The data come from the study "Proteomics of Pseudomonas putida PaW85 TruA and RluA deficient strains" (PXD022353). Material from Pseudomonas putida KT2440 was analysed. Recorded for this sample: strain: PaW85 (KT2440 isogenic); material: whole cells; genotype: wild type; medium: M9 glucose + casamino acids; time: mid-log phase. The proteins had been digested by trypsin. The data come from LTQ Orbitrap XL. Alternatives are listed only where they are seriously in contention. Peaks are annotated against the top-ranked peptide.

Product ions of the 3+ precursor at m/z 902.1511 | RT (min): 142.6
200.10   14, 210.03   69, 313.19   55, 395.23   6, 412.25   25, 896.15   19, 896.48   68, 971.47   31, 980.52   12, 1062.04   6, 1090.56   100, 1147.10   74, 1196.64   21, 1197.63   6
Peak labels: {"y19++": 980.52, "y20++": 1062.04, "y21++": 1090.56, "y22++": 1147.10, "y23++": 1196.64, "b2+": 200.10, "b3+": 313.19, "b4+": 412.25, "b4-NH3+": 395.23, "parent-H2O+++": 896.15, "parent-NH3+++": 896.48}
Ranked matches:
1. QALVIGYGDVGKGSAQSLRQEGMIVK | 0.60